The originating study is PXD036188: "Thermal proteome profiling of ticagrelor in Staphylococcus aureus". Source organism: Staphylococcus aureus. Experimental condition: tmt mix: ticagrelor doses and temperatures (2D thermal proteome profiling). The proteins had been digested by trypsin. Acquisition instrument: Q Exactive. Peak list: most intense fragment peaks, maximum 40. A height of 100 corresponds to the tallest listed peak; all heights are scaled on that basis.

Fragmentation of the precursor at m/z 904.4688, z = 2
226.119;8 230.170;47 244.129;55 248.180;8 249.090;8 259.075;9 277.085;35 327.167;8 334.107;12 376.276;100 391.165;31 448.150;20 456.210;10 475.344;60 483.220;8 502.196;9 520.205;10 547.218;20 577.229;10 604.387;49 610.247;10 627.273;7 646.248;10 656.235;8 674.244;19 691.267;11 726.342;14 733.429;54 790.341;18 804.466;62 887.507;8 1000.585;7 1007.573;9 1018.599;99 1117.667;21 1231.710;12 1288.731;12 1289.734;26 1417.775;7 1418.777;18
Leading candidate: SGVM[+15.9949]EGNVITAEEVK[+229.1629]
Confidence in the match: very strong
Molecular formula: C73[13C]4H131N18[15N]O28S
Monoisotopic mass: 1806.9236 Da
Cleavages seen: 11 of 14
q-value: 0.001
From protein: Large ribosomal subunit protein uL10 (rplJ, P66048)
Observed mass: 1806.923 Da
Fragment ions:
226.119;8[b3-H2O] 230.170;47[whole tag] 244.129;55[b3] 248.180;8[n/a] 249.090;8[int(M[+15.9949]E-CO)] 259.075;9[int(M[+15.9949]E-H2O)] 277.085;35[int(M[+15.9949]E)] 327.167;8[b4-CH4SO] 334.107;12[int(M[+15.9949]EG)] 376.276;100[y1] 391.165;31[b4] 448.150;20[int(M[+15.9949]EGN)] 456.210;10[b5-CH4SO] 475.344;60[y2] 483.220;8[n/a] 502.196;9[b5-H2O] 520.205;10[b5] 547.218;20[n/a] 577.229;10[b6] 604.387;49[y3] 610.247;10[n/a] 627.273;7[b7-CH4SO] 646.248;10[n/a] 656.235;8[n/a] 674.244;19[b7-NH3] 691.267;11[b7] 726.342;14[b8-CH4SO] 733.429;54[y4] 790.341;18[b8] 804.466;62[y5] 887.507;8[y6-H2O] 1000.585;7[y7-H2O] 1007.573;9[n/a] 1018.599;99[y7] 1117.667;21[y8] 1231.710;12[y9] 1288.731;12[y10] 1289.734;26[n/a] 1417.775;7[y11] 1418.777;18[n/a]